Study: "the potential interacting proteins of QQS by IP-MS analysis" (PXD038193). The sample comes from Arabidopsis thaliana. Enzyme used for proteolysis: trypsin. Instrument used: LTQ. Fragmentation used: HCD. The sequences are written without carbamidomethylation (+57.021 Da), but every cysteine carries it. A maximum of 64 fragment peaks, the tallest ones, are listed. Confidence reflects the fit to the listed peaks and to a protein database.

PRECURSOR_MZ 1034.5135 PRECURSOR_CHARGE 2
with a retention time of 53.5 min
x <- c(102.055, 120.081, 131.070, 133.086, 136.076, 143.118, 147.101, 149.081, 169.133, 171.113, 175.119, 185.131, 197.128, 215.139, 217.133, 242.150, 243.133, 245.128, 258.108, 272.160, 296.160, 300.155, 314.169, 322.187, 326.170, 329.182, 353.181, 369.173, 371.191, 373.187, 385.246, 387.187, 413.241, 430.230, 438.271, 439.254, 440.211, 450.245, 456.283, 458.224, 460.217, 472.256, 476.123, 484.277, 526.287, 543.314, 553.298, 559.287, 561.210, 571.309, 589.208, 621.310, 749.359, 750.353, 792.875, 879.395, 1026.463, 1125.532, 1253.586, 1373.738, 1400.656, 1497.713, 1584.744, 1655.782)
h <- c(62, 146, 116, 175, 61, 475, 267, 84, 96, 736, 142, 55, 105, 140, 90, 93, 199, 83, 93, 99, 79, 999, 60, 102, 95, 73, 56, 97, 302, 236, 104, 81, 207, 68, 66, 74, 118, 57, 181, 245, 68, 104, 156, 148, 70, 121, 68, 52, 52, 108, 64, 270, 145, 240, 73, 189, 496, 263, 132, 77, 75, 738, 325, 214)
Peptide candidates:
1) GIEIASPFQVFEEGNQFR, probability 0.99
Theoretical neutral mass: 2067.0062 Da | Precursor mass error: +3.0 ppm | Cleavages seen: 15 of 17
Interpreted peaks:
175.119,y1
322.187,y2
450.245,y3
621.310,y5
750.353,y6
879.395,y7
1026.463,y8
1125.532,y9
1253.586,y10
1400.656,y11
1497.713,y12
749.359,y12++
1584.744,y13
792.875,y13++
1655.782,y14
171.113,b2
300.155,b3
413.241,b4
484.277,b5
571.309,b6
553.298,b6-H2O
143.118,a2
272.160,a3
385.246,a4
456.283,a5
543.314,a6
215.139,internal IE-CO
217.133,internal PF-CO
243.133,internal IE
245.128,internal PF
296.160,internal EIA-H2O
314.169,internal EIA
373.187,internal PFQ
460.217,internal SPFQ
472.256,internal PFQV
102.055,imm E
120.081,imm F